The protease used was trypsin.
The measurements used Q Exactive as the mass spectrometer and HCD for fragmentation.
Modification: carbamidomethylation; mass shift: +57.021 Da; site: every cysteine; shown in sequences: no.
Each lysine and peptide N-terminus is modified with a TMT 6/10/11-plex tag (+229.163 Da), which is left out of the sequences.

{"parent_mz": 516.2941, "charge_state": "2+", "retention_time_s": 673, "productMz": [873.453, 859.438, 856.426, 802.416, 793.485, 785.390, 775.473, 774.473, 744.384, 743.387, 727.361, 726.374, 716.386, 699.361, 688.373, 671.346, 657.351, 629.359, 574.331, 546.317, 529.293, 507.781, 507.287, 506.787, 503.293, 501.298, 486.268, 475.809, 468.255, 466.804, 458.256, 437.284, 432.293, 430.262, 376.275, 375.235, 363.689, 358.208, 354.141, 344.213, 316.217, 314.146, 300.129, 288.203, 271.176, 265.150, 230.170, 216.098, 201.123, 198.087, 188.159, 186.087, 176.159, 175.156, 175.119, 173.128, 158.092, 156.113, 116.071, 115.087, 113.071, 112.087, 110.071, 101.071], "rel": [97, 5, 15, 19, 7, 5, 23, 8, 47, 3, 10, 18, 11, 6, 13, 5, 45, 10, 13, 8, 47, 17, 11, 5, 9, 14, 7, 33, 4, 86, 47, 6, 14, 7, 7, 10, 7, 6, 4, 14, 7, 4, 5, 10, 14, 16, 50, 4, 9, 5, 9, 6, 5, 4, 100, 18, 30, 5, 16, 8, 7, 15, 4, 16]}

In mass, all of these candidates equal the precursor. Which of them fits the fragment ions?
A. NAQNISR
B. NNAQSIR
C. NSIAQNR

B, peptide NNAQSIR.

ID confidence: secure, 99%
Matched peaks: 175.119: y_1, 230.170: tag ion, 458.256: b_2, 744.384: b_5, 529.293: b_3, 657.351: b_4, 158.092: y_1-17, 173.128: internal SI-28, 726.374: b_5-18, 507.781: prec-17^2+, 101.071: imm(Q), 112.087: imm(R-17), 501.298: a_3, 344.213: b_1, 271.176: y_2-17, 688.373: y_6, 574.331: y_5, 507.287: prec-18^2+, 716.386: a_5, 727.361: b_5-17, 288.203: y_2, 629.359: a_4, 375.235: y_3, 503.293: y_4, 201.123: internal SI, 316.217: a_1, 430.262: a_2, 486.268: y_4-17, 358.208: y_3-17, 186.087: internal NA, 671.346: y_6-17, 198.087: internal QS-18, 314.146: internal NAQ, 216.098: internal QS